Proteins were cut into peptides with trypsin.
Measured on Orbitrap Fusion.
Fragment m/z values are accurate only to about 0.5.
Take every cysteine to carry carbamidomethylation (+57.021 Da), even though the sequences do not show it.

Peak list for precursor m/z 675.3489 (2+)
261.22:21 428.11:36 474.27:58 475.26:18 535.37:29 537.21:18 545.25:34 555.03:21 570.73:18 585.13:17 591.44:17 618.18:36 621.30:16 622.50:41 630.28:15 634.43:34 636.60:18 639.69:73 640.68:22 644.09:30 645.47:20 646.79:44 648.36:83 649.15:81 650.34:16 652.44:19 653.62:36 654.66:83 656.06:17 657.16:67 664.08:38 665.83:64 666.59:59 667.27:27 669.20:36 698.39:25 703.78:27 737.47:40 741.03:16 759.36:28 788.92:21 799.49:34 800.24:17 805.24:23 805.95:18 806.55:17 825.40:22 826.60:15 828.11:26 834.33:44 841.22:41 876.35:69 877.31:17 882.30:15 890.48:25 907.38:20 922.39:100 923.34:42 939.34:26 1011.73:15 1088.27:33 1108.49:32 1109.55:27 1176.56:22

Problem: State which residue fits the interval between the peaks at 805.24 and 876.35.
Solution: The separation is 71.11, consistent with alanine (A) at residue mass 71.04.

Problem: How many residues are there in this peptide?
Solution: It has 12 residues.

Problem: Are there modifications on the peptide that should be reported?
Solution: Negative.

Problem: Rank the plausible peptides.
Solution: GALWYDVADIAR
P(correct): 0.99

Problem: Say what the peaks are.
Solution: y4 at 474.27, y5 at 545.25, y7 at 759.36, y8 at 922.39, y9 at 1108.49, y11²⁺ at 646.79, b4 at 428.11, b7 at 805.24, b8 at 876.35, y4+i at 475.26, b8+i at 877.31, y8+i at 923.34, y9+i at 1109.55